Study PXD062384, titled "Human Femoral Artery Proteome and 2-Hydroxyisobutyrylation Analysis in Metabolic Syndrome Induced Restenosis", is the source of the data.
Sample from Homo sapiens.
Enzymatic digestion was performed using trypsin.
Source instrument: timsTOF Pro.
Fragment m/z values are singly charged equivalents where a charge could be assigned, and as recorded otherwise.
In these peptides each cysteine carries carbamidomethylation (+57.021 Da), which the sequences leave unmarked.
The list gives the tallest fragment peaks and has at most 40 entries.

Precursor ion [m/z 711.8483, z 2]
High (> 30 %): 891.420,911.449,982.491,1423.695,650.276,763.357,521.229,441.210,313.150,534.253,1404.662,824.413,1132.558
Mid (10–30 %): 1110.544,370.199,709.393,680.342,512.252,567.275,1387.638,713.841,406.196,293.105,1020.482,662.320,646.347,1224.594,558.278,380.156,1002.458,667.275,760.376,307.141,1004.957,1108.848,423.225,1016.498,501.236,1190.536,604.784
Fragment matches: y7 at 709.393, y8 +D at 824.413, y9 +S at 911.449, y10 +A at 982.491, y11 +Q at 1110.544, y12 +N at 1224.594, b3 +[Delta:H(2)C(2)]-TAN at 313.150, b4 +Q at 441.210, b5 +A at 512.252
Possible peptides:
1. [Delta:H(2)C(2)]-TANQASDTFSGIGK (tentative, 40%)
Precursor neutral mass: 1421.682 Da